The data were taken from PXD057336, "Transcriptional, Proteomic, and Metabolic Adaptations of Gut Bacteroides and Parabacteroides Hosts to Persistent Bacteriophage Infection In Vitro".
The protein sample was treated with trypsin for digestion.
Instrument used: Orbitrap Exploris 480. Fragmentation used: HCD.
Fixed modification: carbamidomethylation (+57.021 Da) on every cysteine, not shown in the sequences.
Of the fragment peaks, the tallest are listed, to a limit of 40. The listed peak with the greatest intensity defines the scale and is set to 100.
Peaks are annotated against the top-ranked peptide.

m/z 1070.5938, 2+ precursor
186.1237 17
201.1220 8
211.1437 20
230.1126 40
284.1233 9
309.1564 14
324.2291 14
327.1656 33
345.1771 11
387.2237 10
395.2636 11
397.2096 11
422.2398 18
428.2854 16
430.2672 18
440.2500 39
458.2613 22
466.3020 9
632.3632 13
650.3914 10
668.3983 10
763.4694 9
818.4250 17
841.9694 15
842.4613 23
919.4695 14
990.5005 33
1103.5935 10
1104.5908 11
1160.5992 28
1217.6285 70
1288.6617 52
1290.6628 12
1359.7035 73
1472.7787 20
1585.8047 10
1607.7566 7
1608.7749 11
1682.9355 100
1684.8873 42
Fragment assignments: [(632.3632, "y6"), (818.4250, "y8"), (919.4695, "y9"), (990.5005, "y10"), (1103.5935, "y11"), (1160.5992, "y12"), (1217.6285, "y13"), (1288.6617, "y14"), (1359.7035, "y15"), (1472.7787, "y16"), (1682.9355, "y18"), (841.9694, "y18++"), (345.1771, "b4"), (458.2613, "b5"), (668.3983, "b7"), (327.1656, "b4-H2O"), (440.2500, "b5-H2O"), (650.3914, "b7-H2O"), (763.4694, "b8-H2O"), (430.2672, "a5"), (211.1437, "internal LP"), (230.1126, "internal ATG"), (324.2291, "internal LPL"), (387.2237, "internal ATTL"), (395.2636, "internal PLIA"), (466.3020, "internal PLIAA"), (1104.5908, "y11 iso1")]
Rank 1: AATTLPLIAAGGIATGEAMLAAR (confident, 99%)
Mods: none; Error: +0.4 ppm; Matched intensity: 78%; Cleavages seen: 12 of 22; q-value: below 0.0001; Measured neutral mass: 2139.173 Da; Residues whose order the peaks leave open: A1-T4, P6-L7, G16-E17, A18-R23